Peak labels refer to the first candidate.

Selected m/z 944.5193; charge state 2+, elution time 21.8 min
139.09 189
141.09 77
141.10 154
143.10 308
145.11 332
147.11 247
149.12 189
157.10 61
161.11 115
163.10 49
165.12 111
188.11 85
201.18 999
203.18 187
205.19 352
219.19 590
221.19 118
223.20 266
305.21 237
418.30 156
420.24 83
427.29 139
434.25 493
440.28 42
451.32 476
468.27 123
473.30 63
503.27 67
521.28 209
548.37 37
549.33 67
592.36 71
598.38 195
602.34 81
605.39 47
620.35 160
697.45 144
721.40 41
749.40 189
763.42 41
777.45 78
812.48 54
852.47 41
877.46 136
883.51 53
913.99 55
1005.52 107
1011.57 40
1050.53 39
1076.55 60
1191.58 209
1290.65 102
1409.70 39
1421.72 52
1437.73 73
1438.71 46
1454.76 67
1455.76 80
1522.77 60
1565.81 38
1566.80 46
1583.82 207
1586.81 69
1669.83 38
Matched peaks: 451.32 y1 | 598.38 y2 | 697.45 y3 | 812.48 y4 | 883.51 y5 | 1011.57 y6 | 1454.76 y10 | 434.25 b1 | 521.28 b2 | 620.35 b3 | 749.40 b4 | 877.46 b5 | 1005.52 b6 | 1076.55 b7 | 1191.58 b8 | 1290.65 b9 | 1437.73 b10 | 503.27 b2-H2O | 602.34 b3-H2O | 592.36 a3 | 721.40 a4 | 305.21 intact tag | 1455.76 y10 isotope
Best match: (+304.21)-ESVEQQADVFK(+304.21)
Conf.: 0.99
Monoisotopic mass: 1887.0199 Da
Precursor error: +2.2 ppm
Neutral mass: 1887.024 Da

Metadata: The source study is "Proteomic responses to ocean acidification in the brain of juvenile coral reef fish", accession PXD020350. Sample source (organism): Acanthochromis polyacanthus. Sample details: material: whole brain; time: juvenile, 5 weeks old; extract: protein, tryptic peptides, SCX fractionated; mixed channels: control and elevated CO2 (short-term, long-term, inter-generational) for sensitive and tolerant parental phenotypes. Peptides were produced with trypsin as the protease. These spectra were measured on Q Exactive HF.